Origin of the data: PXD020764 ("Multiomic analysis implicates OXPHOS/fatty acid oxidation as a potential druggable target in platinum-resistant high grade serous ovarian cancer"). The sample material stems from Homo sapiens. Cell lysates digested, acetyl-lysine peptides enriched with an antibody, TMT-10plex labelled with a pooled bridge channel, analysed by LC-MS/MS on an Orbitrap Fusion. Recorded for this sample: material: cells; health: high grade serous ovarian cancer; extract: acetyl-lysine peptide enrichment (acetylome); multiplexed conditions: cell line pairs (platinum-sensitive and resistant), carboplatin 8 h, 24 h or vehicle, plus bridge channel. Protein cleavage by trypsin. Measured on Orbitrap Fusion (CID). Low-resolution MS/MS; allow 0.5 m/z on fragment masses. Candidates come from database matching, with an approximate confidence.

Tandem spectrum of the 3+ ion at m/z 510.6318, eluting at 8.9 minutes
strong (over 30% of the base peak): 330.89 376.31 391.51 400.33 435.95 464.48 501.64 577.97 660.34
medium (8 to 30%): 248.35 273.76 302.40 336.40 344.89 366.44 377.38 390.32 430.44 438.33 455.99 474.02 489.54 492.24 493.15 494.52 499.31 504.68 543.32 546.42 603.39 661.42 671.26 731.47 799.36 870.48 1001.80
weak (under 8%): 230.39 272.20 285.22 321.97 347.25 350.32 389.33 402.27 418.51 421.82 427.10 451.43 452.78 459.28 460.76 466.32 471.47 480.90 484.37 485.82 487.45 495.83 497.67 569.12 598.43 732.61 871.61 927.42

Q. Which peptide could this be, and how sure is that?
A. [+229.1629]-QGQQQAGGK[+42.0106]K[+229.1629] [0.99]

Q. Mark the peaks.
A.
ion	m/z
y2++	273.76
y3++	302.40
y4++	330.89
b4++	336.40
y5++	366.44
y1	376.31
y1 M+1	377.38
b5-H2O++ or y9+++	391.51
b5++	400.33
y6++	430.44
b6++	435.95
b7++	464.48
y7++	494.52
precursor-H2O+++	504.68
b3	543.32
y2	546.42
b9++	577.97
y3	603.39
y4	660.34
y4 M+1	661.42
b4	671.26
y5	731.47
y5 M+1	732.61
b5	799.36
b6	870.48
b6 M+1	871.61
b7	927.42

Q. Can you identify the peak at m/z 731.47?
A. Peak at m/z 731.47, assigned y5: the last 5 residues (AGGKK), charge 1+.

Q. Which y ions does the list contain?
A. y1, y2, y3, y4, y5, y6 and y7.

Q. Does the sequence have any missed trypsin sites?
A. No missed cleavages.

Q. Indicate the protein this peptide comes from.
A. Heterogeneous nuclear ribonucleoprotein U (HNRNPU, Q00839), residues 205 to 214.